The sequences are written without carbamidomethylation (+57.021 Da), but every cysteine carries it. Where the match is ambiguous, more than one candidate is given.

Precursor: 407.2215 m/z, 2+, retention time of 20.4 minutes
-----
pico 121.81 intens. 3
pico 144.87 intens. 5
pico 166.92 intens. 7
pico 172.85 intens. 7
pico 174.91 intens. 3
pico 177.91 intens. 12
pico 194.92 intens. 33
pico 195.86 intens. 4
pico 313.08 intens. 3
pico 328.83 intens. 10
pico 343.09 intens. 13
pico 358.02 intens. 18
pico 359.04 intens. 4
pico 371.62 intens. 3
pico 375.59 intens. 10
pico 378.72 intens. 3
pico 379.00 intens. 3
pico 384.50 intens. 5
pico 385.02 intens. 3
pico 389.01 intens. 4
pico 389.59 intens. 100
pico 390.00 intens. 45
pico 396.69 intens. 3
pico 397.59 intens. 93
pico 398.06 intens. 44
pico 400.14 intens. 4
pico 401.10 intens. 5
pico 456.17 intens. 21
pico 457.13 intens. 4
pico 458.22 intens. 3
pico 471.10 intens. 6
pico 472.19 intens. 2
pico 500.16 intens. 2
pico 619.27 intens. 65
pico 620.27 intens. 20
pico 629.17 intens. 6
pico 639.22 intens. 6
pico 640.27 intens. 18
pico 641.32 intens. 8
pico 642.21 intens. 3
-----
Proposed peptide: GHYLPAR
Confidence: very high
Mods: none | Elemental formula: C37H56N12O9 | Calculated monoisotopic mass: 812.4293 Da | Mass error: -1.1 ppm | Intensity explained: 41% | Cleavages seen: 5 of 6 | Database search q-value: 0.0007
Peak labels: {"y5": 619.27, "parent-18^2": 398.06, "b2": 194.92, "y4": 456.17, "y5+i": 620.27, "b3": 358.02, "y3": 343.09, "a2": 166.92, "b4": 471.10, "b6": 639.22, "b3+i": 359.04, "y4+i": 457.13, "y6^2": 378.72, "y1": 174.91, "b4+i": 472.19}

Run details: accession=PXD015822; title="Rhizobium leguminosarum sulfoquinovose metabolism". The biological source of the sample is Rhizobium cf. leguminosarum. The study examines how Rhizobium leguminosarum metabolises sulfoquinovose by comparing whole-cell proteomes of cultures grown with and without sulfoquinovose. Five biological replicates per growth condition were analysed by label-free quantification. Conditions of this sample: material: whole cell lysate; treatment: sulfoquinovose. Protease used: trypsin. MS instrument: LTQ Orbitrap Elite | fragmentation: CID. Fragments were measured at unit resolution, so match them within 0.5 m/z.